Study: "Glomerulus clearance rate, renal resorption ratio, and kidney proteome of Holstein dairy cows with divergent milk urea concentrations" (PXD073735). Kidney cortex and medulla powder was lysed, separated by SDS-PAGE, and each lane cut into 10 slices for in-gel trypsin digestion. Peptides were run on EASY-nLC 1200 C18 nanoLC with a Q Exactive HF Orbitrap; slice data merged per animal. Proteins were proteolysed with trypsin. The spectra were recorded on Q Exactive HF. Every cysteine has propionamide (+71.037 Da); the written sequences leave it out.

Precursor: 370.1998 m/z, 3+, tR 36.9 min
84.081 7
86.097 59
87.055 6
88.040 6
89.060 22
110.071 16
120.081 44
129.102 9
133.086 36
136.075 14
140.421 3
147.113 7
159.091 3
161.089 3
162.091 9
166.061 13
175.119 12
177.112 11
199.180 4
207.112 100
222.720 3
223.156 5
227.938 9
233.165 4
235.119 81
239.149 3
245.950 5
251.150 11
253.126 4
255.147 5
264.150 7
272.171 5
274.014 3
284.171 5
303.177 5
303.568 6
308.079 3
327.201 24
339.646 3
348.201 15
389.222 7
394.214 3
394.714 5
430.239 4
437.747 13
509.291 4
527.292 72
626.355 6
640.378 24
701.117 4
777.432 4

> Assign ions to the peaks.
86.097 (imm. L/I), 110.071 (imm. H), 120.081 (imm. F), 175.119 (y1), 207.112 (a2), 223.156 (HL-CO internal), 235.119 (PH internal), 251.150 (HL internal), 255.147 (y2-NH3), 264.150 (y5++), 272.171 (y2), 348.201 (PHL internal), 389.222 (y7++), 430.239 (y4), 437.747 (y8++), 527.292 (y5), 640.378 (y6), 777.432 (y7)

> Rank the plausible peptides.
SFPHLPGTPR
Confidence: 99%

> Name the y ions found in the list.
y1, y2, y4, y5, y6, y7 and y8.

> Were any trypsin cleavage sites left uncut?
Missed cleavages: none.

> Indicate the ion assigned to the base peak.
For m/z 207.112, the assignment is a2: the first 2 residues (SF), charge 1+, minus CO.